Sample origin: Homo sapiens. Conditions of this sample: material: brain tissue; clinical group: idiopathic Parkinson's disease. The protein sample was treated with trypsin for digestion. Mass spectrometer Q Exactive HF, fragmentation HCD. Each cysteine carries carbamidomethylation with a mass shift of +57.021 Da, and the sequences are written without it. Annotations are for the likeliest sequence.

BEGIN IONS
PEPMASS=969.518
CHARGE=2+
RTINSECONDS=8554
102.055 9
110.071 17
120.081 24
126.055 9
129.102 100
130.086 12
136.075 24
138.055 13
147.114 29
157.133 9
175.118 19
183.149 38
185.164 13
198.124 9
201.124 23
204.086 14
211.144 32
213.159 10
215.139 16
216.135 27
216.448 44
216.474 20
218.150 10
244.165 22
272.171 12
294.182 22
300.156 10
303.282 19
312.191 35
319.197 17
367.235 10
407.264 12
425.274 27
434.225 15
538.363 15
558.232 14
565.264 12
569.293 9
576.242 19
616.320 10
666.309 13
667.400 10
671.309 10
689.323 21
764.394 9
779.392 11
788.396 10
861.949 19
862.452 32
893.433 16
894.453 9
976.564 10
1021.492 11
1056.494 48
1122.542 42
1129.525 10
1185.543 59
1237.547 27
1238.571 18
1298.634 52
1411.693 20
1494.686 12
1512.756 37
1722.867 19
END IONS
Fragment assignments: 102.055 = immonium E, 129.102 = y1-18, 130.086 = y1-17, 136.075 = immonium Y, 147.114 = y1, 198.124 = b2-18, 201.124 = y2-17, 216.135 = b2, 218.150 = y2, 294.182 = internal PLT-18, 312.191 = internal PLT, 319.197 = y3, 425.274 = internal PLTL, 434.225 = y4, 565.264 = y5, 666.309 = y6, 667.400 = internal PLTLLE, 779.392 = y7, 861.949 = y15^2+, 862.452 = y15^2+ 13C, 893.433 = y8, 1056.494 = y9, 1185.543 = y10, 1298.634 = y11, 1411.693 = y12, 1512.756 = y13, 1722.867 = y15
Best candidate: SKPLTLLEYNLTMDTAK [0.99]
Modified residues: none
Monoisotopic mass: 1937.0180 Da
Explained intensity: 53%
Protein match: WD repeat-containing protein 7 (WDR7, Q9Y4E6)
Residues: 785-801
Order taken from the database: S1-K2, P3-L4